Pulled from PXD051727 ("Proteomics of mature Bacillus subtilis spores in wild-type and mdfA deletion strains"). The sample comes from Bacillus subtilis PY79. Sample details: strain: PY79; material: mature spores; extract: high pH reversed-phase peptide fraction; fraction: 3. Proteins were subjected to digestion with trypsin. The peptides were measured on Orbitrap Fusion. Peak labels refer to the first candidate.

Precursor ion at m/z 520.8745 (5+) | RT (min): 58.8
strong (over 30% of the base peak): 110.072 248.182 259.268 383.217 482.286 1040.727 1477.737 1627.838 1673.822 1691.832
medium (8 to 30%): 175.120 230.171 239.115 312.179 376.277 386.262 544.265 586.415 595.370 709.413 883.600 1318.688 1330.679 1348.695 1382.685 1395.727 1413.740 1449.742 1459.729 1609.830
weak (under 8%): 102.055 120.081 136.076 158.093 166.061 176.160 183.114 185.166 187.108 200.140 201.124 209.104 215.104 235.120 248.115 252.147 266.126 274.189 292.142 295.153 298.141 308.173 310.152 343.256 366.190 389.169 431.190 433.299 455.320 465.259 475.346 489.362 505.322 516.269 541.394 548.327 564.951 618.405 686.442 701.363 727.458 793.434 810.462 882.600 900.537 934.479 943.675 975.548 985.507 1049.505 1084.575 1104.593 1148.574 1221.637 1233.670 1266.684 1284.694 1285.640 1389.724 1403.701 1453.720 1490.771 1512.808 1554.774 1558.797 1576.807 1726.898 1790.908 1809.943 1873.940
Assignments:
mz,ion
1691.832,b13
383.217,y3
1477.737,b11
1627.838,b13-CH4SO
110.072,immonium H
482.286,y4
1673.822,b13-H2O
175.120,y1
1348.695,b10
230.171,cleaved tag
1413.740,b11-CH4SO
1459.729,b11-H2O
709.413,y6
595.370,y5
1449.742,a11
312.179,y2
1330.679,b10-H2O
1284.694,b10-CH4SO
209.104,int AH
295.153,y2-NH3
187.108,int VD-CO
366.190,y3-NH3
1576.807,b12
1233.670,b9
810.462,y7
1790.908,b14
1873.940,b15-H2O
1512.808,b12-CH4SO
158.093,y1-NH3
1558.797,b12-H2O
102.055,immonium E
465.259,y4-NH3
235.120,int PH
1726.898,b14-CH4SO
183.114,int VT-H2O
793.434,y7-NH3
308.173,int VAH
215.104,int VD
201.124,int VT
Rank 1: (tmt)-HTAPHVTLM(ox)DEVDVTNLVAHR
Conf.: 0.99
PTMs: a TMT 6/10/11-plex tag on the N-terminus and oxidation on M9
Calculated monoisotopic mass: 2599.3380 Da
Error: -0.7 ppm
Explained intensity: 52%
Cleavages seen: 12 of 20
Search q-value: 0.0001
From protein: Dihydrolipoyllysine-residue acetyltransferase component of pyruvate dehydrogenase complex (pdhC, P21883)
Species: Bacillus subtilis
Precursor neutral mass: 2599.336 Da
Residues the ladder does not order: H1-M9